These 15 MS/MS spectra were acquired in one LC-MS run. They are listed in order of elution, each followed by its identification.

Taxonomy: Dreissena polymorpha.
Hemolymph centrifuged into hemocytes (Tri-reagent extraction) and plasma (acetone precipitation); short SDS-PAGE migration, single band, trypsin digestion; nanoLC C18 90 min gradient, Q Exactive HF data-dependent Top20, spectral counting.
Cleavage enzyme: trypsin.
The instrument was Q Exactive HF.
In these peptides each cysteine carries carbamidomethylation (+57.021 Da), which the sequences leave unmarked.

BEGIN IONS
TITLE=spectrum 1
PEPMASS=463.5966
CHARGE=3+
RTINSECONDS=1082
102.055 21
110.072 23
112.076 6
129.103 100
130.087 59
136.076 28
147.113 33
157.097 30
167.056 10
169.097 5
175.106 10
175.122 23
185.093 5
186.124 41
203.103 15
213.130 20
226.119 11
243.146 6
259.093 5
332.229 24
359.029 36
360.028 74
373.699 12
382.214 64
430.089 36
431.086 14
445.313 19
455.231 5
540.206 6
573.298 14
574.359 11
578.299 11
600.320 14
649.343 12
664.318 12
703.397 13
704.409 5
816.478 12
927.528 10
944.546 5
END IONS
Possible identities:
1. TTNKQLEEIGKK [high]
Ion assignments: immonium E at 102.055; y1-H2O at 129.103; y1-NH3 at 130.087; y1 at 147.113; a2 at 175.106; b2-H2O at 185.093; b2 at 203.103; y3 at 332.229; y4 at 445.313; b5 at 573.298; y5 at 574.359; y6 at 703.397; y7 at 816.478; y8 at 944.546

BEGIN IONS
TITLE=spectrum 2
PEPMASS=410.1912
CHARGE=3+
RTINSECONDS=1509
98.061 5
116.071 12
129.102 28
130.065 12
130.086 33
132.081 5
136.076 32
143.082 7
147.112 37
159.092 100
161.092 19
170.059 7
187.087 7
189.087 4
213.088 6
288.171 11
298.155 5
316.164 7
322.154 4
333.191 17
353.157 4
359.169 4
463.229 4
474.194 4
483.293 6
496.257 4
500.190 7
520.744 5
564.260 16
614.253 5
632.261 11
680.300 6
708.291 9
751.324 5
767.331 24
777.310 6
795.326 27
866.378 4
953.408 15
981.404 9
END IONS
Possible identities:
1. TSDRDGTYWK [high]
Ion assignments: y1-H2O at 129.102; y1-NH3 at 130.086; immonium Y at 136.076; y1 at 147.112; immonium W at 159.092; a2 at 161.092; b2 at 189.087; y2-NH3 at 316.164; y2 at 333.191; SDR internal at 359.169; y7 2+ at 463.229; SDRD internal at 474.194; y3 at 496.257; y8 2+ at 520.744; y9 2+ at 564.260; b6-H2O at 614.253; b6 at 632.261

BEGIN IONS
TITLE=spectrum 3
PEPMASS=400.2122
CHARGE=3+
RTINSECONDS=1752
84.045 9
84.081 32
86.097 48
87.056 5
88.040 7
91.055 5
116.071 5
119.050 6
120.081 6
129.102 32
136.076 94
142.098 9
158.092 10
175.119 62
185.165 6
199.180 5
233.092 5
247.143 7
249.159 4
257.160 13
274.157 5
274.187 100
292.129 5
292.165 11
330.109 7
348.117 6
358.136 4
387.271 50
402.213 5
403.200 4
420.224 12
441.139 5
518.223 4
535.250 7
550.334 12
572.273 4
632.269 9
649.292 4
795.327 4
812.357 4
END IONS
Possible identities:
1. KYQDNYIVR [high]
Ion assignments: immonium Q-NH3 at 84.045; immonium K-NH3 at 84.081; immonium L/I at 86.097; immonium N at 87.056; immonium D at 88.040; immonium Y at 136.076; y1-NH3 at 158.092; y1 at 175.119; y2-NH3 at 257.160; b2-H2O at 274.157; y2 at 274.187; YQ internal at 292.129; b2 at 292.165; QDN internal at 358.136; y3 at 387.271; b3-H2O at 402.213; b3-NH3 at 403.200; b3 at 420.224; b4-NH3 at 518.223; b4 at 535.250; y4 at 550.334; b5-NH3 at 632.269; b5 at 649.292; b6-NH3 at 795.327; b6 at 812.357

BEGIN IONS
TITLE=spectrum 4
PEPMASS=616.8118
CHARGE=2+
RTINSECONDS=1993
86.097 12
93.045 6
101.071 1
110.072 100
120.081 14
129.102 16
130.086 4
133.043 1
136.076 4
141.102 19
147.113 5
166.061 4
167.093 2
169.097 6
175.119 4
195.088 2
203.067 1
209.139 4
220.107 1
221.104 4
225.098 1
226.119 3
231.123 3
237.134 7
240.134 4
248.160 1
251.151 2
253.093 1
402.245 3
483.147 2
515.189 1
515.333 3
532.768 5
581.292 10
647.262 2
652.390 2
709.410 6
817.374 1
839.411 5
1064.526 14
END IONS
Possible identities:
1. APPQYEEVATK [high]
Ion assignments: immonium Q at 101.071; y1-H2O at 129.102; y1-NH3 at 130.086; immonium Y at 136.076; a2 at 141.102; y1 at 147.113; b2 at 169.097; y2 at 248.160; y9 2+ at 532.768; y10 2+ at 581.292; y7 at 839.411; y9 at 1064.526

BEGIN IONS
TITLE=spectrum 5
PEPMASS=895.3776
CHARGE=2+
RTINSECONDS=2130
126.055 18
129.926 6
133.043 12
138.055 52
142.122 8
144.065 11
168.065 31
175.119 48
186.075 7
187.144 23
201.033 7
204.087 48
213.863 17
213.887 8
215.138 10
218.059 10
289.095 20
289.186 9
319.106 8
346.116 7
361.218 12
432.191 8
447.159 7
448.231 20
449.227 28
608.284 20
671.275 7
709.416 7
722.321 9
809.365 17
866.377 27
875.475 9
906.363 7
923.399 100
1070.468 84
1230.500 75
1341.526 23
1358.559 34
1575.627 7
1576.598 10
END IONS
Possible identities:
1. ITGCQCFGGSNSCSVR [high]
Ion assignments: immonium C(cam) at 133.043; y1 at 175.119; a2 at 187.144; b2 at 215.138; GC internal at 218.059; CQ internal at 289.095; TGC internal at 319.106; GCQ internal at 346.116; y3 at 361.218; b4 at 432.191; y5 at 608.284; y12-NH3 2+ at 671.275; y6 at 722.321; y7 at 809.365; y8 at 866.377; b8-H2O at 906.363; y9 at 923.399; y10 at 1070.468; y11 at 1230.500; y12-NH3 at 1341.526; y12 at 1358.559; y14 at 1575.627

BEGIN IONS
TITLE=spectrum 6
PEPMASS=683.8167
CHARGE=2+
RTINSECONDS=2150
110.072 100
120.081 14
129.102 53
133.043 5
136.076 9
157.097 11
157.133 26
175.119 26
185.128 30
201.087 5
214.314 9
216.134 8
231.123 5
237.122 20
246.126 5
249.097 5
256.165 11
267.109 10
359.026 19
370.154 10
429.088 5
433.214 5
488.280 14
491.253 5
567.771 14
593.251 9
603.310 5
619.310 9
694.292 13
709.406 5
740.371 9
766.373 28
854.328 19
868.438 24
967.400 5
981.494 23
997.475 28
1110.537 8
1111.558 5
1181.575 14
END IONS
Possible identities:
1. TMHEQMFVTSR [high]
Ion assignments: immonium H at 110.072; immonium F at 120.081; y1 at 175.119; b3 at 370.154; y9 2+ at 567.771; y6 at 740.371; y7 at 868.438; y8 at 997.475

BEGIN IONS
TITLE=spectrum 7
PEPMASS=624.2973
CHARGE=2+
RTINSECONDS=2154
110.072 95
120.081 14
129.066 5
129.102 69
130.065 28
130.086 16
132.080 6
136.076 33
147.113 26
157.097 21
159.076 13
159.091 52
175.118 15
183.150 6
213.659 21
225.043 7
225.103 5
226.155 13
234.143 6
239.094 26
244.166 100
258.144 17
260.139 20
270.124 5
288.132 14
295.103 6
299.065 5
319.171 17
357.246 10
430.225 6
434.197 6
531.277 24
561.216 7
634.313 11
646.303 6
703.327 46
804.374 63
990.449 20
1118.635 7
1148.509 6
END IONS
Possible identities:
1. VGTWTGDTGEPK [high]
Ion assignments: a2 at 129.102; y1-NH3 at 130.086; y1 at 147.113; b2 at 157.097; GT internal at 159.076; immonium W at 159.091; y2-H2O at 226.155; y2 at 244.166; b3 at 258.144; TW-CO internal at 260.139; TW-H2O internal at 270.124; TW internal at 288.132; y4 at 430.225; y5 at 531.277; y6 at 646.303; y7 at 703.327; y8 at 804.374; y9 at 990.449; y11 at 1148.509

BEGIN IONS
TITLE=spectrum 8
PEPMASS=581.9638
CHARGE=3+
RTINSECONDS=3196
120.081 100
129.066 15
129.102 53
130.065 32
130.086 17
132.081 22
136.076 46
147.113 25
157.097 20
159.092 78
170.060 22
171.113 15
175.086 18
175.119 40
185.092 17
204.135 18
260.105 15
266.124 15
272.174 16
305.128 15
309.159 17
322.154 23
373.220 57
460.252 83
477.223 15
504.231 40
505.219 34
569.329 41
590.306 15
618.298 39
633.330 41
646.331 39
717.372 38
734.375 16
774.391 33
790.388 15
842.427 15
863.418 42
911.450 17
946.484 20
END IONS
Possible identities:
1. QQQHLVFETPM(ox)LEK [fairly high]
Ion assignments: immonium F at 120.081; y1-H2O at 129.102; y1-NH3 at 130.086; y1 at 147.113; b5-H2O 2+ at 309.159; b4-H2O at 504.231; b4-NH3 at 505.219; y5-CH4SO at 569.329; b5-NH3 at 618.298; y5 at 633.330; b6-NH3 at 717.372; y6 at 734.375; b13-H2O 2+ at 790.388; y7 at 863.418; y8-CH4SO at 946.484

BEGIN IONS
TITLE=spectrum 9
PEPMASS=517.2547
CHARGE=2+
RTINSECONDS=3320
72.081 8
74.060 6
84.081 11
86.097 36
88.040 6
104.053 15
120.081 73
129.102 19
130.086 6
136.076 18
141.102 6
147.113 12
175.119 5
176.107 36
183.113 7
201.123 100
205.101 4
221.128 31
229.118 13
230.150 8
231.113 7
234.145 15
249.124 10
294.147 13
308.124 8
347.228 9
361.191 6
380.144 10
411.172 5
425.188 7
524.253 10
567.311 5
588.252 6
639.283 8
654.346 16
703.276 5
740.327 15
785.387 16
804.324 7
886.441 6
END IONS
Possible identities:
1. FTMSGYLSK [high]
Ion assignments: immonium T at 74.060; immonium K-NH3 at 84.081; immonium L/I at 86.097; immonium M at 104.053; immonium F at 120.081; y1-H2O at 129.102; y1-NH3 at 130.086; immonium Y at 136.076; y1 at 147.113; LS-H2O internal at 183.113; LS internal at 201.123; a2 at 221.128; b2-H2O at 231.113; y2 at 234.145; b2 at 249.124; SGY internal at 308.124; y3 at 347.228; y5 at 567.311; y6 at 654.346; y7 at 785.387; y8 at 886.441
Another precursor seems to contribute: DLTDYMM(ox)K [z=2] - b2 at 229.118; y2 at 294.147; y3 at 425.188; y4 at 588.252; y5 at 703.276; y6 at 804.324

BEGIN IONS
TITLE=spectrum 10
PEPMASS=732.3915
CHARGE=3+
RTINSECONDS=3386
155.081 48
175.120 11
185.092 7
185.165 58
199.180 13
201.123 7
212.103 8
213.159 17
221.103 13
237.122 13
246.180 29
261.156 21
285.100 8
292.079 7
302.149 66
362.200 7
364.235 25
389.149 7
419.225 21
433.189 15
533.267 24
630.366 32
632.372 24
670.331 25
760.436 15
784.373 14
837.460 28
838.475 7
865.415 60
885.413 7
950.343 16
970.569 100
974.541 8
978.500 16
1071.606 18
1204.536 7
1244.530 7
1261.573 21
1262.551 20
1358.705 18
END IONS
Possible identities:
1. IIHM(ox)VLNPSAEHTFTLEVK [fairly high]
Ion assignments: a2 at 199.180; y2 at 246.180; b3 at 364.235; b7 at 837.460; y8 at 974.541; b12 at 1358.705
Another precursor seems to contribute: VIPGFMCQGGDFTNHNGTGGK [z=3] - b2 at 213.159; y3 at 261.156; y5 at 419.225; y6 at 533.267; y7 at 670.331; y8 at 784.373; y12 at 1204.536

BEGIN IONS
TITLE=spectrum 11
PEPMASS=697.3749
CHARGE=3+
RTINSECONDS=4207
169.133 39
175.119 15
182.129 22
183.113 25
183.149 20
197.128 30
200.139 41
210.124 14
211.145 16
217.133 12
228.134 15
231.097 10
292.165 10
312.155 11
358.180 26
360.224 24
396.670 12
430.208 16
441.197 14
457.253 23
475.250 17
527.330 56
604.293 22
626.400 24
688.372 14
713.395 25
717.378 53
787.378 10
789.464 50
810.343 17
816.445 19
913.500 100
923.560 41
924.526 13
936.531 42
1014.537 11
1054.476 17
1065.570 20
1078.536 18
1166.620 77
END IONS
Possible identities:
1. YKPLM(ox)PFGQVPVIEDGGVK [fairly high]
Ion assignments: b2 at 292.165; PLM(ox) internal at 358.180; y4 at 360.224; PFGQ internal at 430.208; y9 2+ at 457.253; y5 at 475.250; y6 at 604.293; y7 at 717.378; y8 at 816.445; y9 at 913.500; b9-CH4SO at 1014.537; b9 at 1078.536

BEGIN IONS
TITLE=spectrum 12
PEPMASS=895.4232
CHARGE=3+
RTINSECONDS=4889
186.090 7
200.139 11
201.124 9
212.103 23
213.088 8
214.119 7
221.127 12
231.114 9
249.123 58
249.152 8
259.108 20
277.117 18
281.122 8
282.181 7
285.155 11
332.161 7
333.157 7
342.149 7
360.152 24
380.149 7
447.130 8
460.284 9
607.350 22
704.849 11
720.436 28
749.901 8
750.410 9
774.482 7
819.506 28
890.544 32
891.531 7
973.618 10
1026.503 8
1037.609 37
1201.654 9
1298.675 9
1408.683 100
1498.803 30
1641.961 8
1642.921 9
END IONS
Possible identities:
1. EFTFTNCDGNPNSYFAVLFNAKK [fairly high]
Ion assignments: AK internal at 200.139; NP internal at 212.103; a2 at 249.123; b2-H2O at 259.108; b2 at 277.117; FNA internal at 333.157; b3-H2O at 360.152; NCDG internal at 447.130; y4 at 460.284; y5 at 607.350; y6 at 720.436; y13 2+ at 749.901; y13 2+ 13C at 750.410; y7 at 819.506; y8 at 890.544; y9 at 1037.609; y13 at 1498.803

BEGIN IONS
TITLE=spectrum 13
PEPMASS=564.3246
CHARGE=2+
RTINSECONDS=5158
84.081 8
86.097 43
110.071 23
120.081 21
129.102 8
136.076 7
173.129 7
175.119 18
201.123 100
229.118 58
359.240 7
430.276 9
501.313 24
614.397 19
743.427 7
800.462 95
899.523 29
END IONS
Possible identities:
1. DLVGELAAAIR [high]
Ion assignments: immonium L/I at 86.097; y1 at 175.119; a2 at 201.123; b2 at 229.118; y3 at 359.240; y4 at 430.276; y5 at 501.313; y6 at 614.397; y8 at 800.462; y9 at 899.523

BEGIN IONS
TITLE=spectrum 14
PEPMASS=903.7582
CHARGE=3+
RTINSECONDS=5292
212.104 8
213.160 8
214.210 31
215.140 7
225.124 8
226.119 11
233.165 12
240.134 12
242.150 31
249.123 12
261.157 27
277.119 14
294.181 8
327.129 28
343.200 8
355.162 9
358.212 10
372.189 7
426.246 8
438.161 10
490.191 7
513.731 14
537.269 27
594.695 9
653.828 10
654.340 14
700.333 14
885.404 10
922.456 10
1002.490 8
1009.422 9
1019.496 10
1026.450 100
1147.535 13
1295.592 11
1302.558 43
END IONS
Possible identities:
1. EKDPMGFTLQFIFEPNDYFENK [fairly high]
Ion assignments: PN internal at 212.104; TL internal at 215.140; b2-H2O at 240.134; LQ internal at 242.150; FT internal at 249.123; y2 at 261.157; FE internal at 277.119; PND internal at 327.129; TLQ internal at 343.200; b3-H2O at 355.162; y3-H2O at 372.189; PNDY internal at 490.191; y8 2+ at 513.731; y4 at 537.269; y5 at 700.333; y8-NH3 at 1009.422; b9 at 1019.496; y8 at 1026.450; b10 at 1147.535; y10 at 1302.558

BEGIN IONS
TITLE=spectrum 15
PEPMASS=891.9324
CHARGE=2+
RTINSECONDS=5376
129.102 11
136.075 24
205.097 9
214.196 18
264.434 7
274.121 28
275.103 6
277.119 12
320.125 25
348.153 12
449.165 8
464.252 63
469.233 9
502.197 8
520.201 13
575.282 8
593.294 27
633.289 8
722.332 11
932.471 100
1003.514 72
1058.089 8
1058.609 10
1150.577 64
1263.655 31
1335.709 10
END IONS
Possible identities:
1. DGFEALFAPLEEGPYK [high]
Ion assignments: y1-H2O at 129.102; immonium Y at 136.075; GF internal at 205.097; FE internal at 277.119; b3 at 320.125; FEA internal at 348.153; b4 at 449.165; y4 at 464.252; PLEE internal at 469.233; b5-H2O at 502.197; b5 at 520.201; y5-H2O at 575.282; y5 at 593.294; b6 at 633.289; y6 at 722.332; y8 at 932.471; y9 at 1003.514; y10 at 1150.577; y11 at 1263.655